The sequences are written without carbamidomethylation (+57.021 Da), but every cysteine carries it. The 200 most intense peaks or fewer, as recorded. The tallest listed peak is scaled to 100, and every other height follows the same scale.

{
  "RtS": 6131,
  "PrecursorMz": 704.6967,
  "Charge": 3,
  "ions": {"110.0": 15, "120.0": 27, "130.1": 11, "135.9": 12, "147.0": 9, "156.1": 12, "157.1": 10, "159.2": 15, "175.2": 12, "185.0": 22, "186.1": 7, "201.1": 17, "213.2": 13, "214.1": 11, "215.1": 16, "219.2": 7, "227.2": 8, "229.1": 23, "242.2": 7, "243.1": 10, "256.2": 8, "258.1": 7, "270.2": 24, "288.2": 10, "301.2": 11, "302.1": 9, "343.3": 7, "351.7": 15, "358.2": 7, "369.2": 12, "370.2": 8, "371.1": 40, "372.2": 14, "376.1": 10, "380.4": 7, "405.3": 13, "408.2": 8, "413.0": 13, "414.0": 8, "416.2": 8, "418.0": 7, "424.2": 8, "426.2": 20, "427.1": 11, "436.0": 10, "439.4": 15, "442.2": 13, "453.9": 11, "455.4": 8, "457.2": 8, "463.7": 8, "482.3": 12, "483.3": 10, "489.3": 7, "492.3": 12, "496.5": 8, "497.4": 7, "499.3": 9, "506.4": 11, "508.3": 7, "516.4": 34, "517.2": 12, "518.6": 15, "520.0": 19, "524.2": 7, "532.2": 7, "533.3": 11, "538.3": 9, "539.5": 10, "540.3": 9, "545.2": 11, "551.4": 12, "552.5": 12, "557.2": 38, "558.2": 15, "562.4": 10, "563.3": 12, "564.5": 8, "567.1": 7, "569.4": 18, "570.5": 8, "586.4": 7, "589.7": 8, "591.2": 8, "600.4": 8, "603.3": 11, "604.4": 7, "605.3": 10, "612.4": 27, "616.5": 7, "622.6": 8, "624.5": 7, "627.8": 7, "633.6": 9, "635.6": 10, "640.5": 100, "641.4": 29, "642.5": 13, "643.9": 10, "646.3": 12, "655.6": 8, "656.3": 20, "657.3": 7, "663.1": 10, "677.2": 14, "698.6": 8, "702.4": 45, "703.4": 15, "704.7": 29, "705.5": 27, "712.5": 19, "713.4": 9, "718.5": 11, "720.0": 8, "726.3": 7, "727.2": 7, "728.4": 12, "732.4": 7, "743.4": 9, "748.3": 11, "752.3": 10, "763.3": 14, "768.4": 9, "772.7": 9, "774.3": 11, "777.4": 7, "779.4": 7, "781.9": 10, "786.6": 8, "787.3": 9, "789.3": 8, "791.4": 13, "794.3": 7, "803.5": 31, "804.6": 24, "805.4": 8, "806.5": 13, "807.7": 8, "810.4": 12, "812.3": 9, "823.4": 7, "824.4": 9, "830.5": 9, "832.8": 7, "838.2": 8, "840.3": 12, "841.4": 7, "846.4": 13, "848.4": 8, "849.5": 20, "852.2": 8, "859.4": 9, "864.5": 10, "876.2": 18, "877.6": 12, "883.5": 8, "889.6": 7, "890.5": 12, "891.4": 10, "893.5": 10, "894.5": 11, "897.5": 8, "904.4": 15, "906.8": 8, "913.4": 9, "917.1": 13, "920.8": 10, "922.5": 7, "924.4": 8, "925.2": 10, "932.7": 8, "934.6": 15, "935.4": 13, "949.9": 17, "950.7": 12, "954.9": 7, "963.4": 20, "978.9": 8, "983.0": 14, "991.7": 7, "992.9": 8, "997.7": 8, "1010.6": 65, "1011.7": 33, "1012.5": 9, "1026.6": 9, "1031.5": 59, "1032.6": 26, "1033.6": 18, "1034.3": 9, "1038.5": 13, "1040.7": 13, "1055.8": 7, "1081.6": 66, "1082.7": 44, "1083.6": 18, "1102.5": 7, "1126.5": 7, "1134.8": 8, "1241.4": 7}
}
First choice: RVIISAPSADAPMFVMGVNH (high)
Precursor mass error: +1.3 ppm; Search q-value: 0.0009; Precursor neutral mass: 2111.068 Da; Specificity: one end was not made by the enzyme
Fragment assignments:
- immonium H, 110.0
- immonium F, 120.0
- y1, 156.1
- b2, 256.2
- y2, 270.2
- y4-H2O, 408.2
- b8++, 413.0
- y4, 426.2
- y9++, 516.4
- b5-H2O, 551.4
- y5, 557.2
- y5 13C, 558.2
- b5, 569.4
- b5 13C, 570.5
- b6, 640.5
- b6 13C, 641.4
- b13++, 655.6
- y6, 656.3
- y6 13C, 657.3
- y7, 803.5
- b8-H2O, 806.5
- b8-H2O 13C, 807.7
- b8, 824.4
- b9-H2O, 877.6
- b10, 1010.6
- b10 13C, 1011.7
- y9, 1031.5
- y9 13C, 1032.6
- b11, 1081.6
- b11 13C, 1082.7
- y10, 1102.5

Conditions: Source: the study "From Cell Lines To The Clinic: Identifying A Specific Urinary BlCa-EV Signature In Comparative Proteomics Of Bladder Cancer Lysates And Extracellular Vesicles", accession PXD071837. The sample derives from Homo sapiens. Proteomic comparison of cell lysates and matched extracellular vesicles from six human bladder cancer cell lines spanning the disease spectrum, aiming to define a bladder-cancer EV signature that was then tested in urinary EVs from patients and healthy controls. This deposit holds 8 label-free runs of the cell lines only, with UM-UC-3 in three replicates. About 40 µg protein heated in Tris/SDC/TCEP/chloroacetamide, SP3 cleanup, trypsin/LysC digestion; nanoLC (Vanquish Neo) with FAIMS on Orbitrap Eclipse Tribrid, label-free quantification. Digested with trypsin. For these measurements the instrument was Orbitrap Eclipse and fragmentation was done by HCD. Fragments were measured at unit resolution, so match them within 0.5 m/z.